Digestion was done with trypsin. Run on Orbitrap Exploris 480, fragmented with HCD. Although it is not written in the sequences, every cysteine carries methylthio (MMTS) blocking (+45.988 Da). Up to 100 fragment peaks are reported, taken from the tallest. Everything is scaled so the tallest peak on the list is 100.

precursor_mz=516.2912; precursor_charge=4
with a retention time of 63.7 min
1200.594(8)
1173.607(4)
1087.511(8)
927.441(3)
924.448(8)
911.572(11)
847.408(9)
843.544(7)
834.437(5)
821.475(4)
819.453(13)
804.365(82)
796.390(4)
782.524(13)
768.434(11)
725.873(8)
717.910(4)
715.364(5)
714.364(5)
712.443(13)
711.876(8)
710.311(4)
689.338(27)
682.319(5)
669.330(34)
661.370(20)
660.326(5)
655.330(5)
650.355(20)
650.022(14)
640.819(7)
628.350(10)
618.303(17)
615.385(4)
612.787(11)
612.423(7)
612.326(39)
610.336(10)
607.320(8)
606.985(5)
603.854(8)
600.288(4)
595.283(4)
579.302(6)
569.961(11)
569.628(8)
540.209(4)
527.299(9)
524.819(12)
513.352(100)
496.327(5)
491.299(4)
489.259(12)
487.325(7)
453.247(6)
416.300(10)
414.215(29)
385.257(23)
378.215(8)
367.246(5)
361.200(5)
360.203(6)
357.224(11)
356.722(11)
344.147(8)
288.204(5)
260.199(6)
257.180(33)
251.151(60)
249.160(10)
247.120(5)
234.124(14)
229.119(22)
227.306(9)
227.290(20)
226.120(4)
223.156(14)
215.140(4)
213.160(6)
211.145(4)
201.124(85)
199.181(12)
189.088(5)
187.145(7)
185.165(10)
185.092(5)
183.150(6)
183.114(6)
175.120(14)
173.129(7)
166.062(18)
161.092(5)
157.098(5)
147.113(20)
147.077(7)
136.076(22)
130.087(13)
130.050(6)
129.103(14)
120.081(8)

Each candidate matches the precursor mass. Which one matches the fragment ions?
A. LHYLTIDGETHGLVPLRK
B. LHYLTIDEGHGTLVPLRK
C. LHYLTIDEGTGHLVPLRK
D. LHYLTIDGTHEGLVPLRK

D, which is LHYLTIDGTHEGLVPLRK.

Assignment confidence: 0.99
Matched peaks: 147.113 is y1, 416.300 is y3, 513.352 is y4, 257.180 is y4++, 612.423 is y5, 782.524 is y7, 911.572 is y8, 524.819 is y9++, 603.854 is y11++, 661.370 is y12++, 717.910 is y13++, 768.434 is y14++, 650.355 is y17+++, 251.151 is b2, 414.215 is b3, 527.299 is b4, 628.350 is b5, 640.819 is b11++, 669.330 is b12++, 725.873 is b13++, 129.103 is y1-H2O, 130.087 is y1-NH3, 496.327 is y4-NH3, 610.336 is b5-H2O, 660.326 is b12-H2O++, 223.156 is a2, 367.246 is internal PLR, 136.076 is imm Y